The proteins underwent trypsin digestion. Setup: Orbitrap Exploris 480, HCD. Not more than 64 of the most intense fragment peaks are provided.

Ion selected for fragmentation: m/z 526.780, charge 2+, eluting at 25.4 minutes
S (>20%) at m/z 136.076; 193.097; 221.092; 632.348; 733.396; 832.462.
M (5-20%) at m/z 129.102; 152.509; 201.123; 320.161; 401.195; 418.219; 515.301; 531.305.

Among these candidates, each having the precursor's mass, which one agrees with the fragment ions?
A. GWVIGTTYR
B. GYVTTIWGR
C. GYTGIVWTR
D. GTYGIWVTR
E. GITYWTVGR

Option B. Match counts for b and y ions: 0 for A, 7 for B, 2 for C, 0 for D and 0 for E.

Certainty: almost certain
What each peak is:
Y immonium 136.076
a2 193.097
internal VT 201.123
b2 221.092
b3 320.161
y3-NH3 401.195
y3 418.219
y4 531.305
y5 632.348
y6 733.396
y7 832.462